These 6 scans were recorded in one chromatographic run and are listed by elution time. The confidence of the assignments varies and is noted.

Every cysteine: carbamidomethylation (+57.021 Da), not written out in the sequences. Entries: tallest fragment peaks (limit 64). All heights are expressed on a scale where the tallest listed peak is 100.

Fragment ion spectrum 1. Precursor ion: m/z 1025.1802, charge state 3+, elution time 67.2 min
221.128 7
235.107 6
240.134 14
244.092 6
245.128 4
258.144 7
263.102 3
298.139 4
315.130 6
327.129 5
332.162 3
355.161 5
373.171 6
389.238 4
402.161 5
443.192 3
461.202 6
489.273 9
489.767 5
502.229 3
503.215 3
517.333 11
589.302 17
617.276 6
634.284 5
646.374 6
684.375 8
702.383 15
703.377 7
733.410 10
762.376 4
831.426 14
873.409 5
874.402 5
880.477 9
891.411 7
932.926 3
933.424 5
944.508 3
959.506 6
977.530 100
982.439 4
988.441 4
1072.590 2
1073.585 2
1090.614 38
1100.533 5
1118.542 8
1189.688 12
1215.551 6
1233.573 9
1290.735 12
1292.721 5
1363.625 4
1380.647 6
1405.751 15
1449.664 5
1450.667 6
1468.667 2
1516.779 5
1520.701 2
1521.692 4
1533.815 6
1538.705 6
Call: unknown

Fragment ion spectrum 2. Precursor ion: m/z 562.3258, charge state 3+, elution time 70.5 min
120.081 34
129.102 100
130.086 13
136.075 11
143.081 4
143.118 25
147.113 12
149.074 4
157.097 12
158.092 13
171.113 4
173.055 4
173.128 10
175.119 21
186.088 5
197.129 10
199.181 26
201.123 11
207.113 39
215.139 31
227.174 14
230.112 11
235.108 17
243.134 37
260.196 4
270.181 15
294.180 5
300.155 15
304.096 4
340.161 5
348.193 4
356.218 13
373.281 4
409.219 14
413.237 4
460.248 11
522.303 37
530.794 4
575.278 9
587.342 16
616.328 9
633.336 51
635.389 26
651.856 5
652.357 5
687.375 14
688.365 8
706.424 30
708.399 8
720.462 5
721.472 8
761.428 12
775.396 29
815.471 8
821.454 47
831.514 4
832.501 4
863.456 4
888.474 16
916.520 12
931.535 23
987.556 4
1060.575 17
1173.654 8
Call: AVNALDLATKAEAQLR selected as M+1
Assignment confidence: 0.70
Not ruled out: another sequence or form (0.30)
Fragment ions:
- y1, 175.119
- y6, 687.375
- y7, 815.471
- y8, 916.520
- y9, 987.556
- b2, 171.113
- y1-17, 158.092
- a2, 143.118

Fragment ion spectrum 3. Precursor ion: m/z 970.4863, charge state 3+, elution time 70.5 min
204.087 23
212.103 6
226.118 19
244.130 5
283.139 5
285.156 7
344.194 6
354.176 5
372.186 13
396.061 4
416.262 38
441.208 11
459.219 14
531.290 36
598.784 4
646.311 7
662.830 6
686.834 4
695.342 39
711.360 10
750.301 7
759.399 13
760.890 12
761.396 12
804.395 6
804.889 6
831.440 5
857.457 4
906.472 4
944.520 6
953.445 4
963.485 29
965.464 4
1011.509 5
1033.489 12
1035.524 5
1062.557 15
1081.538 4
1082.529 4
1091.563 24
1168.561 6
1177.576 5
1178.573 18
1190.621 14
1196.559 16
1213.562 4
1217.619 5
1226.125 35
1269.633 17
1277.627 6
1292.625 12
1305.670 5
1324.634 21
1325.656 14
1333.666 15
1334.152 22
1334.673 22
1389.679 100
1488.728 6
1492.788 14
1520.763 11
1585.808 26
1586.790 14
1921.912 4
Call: DKGASPGDIAVYKPVPNSQGFLDDLQR, carrying a sodium ion in place of a proton (+21.982 Da) at an undetermined site
Assignment confidence: 0.90
Species: Dreissena polymorpha
Fragment ions:
- y3, 416.262
- y4, 531.290
- y5, 646.311
- y6, 759.399
- y7, 906.472
- y8, 963.485
- y9, 1091.563
- y10, 1178.573
- y11, 1292.625
- y12, 1389.679
- y12^2, 695.342
- y13, 1488.728
- y14, 1585.808
- y15^2, 857.457
- y21^2, 1177.576
- y22^2, 1226.125
- y23^2, 1269.633
- y25^2, 1333.666
- b2, 244.130
- b4, 372.186
- b5, 459.219
- b8, 750.301
- b11, 1033.489
- b12, 1196.559
- b12^2, 598.784
- b13, 1324.634
- b13^2, 662.830
- b14^2, 711.360
- b15, 1520.763
- b15^2, 760.890
- y12-17^2, 686.834
- y22-17^2, 1217.619
- b2-18, 226.118
- b3-18, 283.139
- b4-18, 354.176
- b5-18, 441.208
- b19-17^2, 965.464
- a4, 344.194
- a12, 1168.561
- a15, 1492.788
- internal-PN, 212.103
- b15^2 M+1, 761.396

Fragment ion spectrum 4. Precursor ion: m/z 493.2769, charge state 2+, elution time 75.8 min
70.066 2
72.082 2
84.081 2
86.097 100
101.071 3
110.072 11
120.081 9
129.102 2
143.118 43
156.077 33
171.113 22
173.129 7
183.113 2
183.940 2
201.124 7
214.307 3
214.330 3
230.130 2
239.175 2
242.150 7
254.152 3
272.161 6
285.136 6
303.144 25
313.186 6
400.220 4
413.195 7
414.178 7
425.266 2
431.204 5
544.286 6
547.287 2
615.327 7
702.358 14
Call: GLLSAIQFH
Assignment confidence: 0.99
Theoretical neutral mass: 984.5393 Da
Error: -0.0 ppm
Share of listed intensity explained: 94%
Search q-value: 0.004
Species: Dreissena polymorpha
Cleavage: one end was not made by the enzyme
Fragment ions:
- y1, 156.077
- y2, 303.144
- y3, 431.204
- y4, 544.286
- y5, 615.327
- y6, 702.358
- b2, 171.113
- y2-18, 285.136
- y3-18, 413.195
- y3-17, 414.178
- a2, 143.118
- internal-LS-28, 173.129
- internal-LS-18, 183.113
- internal-LS, 201.124
- internal-IQ, 242.150
- internal-LSA-18, 254.152
- internal-LSA, 272.161
- internal-AIQ, 313.186
- internal-SAIQ, 400.220
- imm. L/I, 86.097
- imm. Q, 101.071
- imm. H, 110.072
- imm. F, 120.081

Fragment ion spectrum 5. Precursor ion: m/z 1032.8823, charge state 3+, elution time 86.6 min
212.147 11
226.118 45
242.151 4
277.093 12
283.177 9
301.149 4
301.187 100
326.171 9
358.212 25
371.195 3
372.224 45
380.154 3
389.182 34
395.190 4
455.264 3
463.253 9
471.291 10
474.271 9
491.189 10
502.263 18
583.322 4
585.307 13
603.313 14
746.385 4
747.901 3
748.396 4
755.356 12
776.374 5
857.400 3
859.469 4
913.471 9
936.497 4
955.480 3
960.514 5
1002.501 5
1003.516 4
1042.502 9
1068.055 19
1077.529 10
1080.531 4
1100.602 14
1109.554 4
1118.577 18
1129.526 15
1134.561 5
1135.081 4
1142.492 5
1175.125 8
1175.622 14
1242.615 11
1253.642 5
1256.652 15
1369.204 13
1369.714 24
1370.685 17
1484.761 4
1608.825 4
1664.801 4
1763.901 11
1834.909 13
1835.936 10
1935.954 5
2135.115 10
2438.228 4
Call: KIVQELGGQFPVESVLQLSSTVYESATGK selected as M+2
Assignment confidence: 0.90
Theoretical neutral mass: 3093.6234 Da
Share of listed intensity explained: 22%
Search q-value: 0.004
Species: Dreissena polymorpha
Fragment ions:
- y5, 463.253
- y7, 755.356
- y9, 955.480
- y10, 1042.502
- y11, 1129.526
- y12, 1242.615
- y13, 1370.685
- b10, 1100.602
- y4-18, 358.212
- y26-17^2, 1369.204
- b9-17, 936.497
- b14-18^2, 747.901
- b14-17^2, 748.396
- y26-17^2 M+1, 1369.714

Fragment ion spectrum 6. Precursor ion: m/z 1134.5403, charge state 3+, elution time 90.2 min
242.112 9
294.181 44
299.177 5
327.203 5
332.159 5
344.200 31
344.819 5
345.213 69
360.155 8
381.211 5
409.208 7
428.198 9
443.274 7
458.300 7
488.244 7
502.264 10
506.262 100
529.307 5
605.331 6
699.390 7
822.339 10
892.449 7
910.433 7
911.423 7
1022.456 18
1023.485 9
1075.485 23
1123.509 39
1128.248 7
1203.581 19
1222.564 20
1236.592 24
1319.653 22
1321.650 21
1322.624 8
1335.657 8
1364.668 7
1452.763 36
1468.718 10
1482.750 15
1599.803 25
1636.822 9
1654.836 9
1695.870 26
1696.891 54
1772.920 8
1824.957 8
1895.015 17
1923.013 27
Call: LFTCAPGYLAVGNPMITCNPMAQWTVPDFK selected as M+2
Assignment confidence: 0.85
Not ruled out: another sequence or form (0.15)
Theoretical neutral mass: 3398.5960 Da
Share of listed intensity explained: 37%
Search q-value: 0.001
Species: Dreissena polymorpha
Fragment ions:
- y2, 294.181
- y3, 409.208
- y4, 506.262
- y5, 605.331
- y7, 892.449
- y11, 1319.653
- y18^2, 1075.485
- b9, 1023.485
- b13, 1364.668
- y4-18, 488.244
- y22-18^2, 1236.592
- b3-18, 344.200
- internal-PDF, 360.155
- internal-PMAQ, 428.198
- internal-PGYLA, 502.264

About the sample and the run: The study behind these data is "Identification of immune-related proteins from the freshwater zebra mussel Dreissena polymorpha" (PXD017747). Organism of origin: Dreissena polymorpha. Protease: trypsin. Instrument used: Q Exactive HF.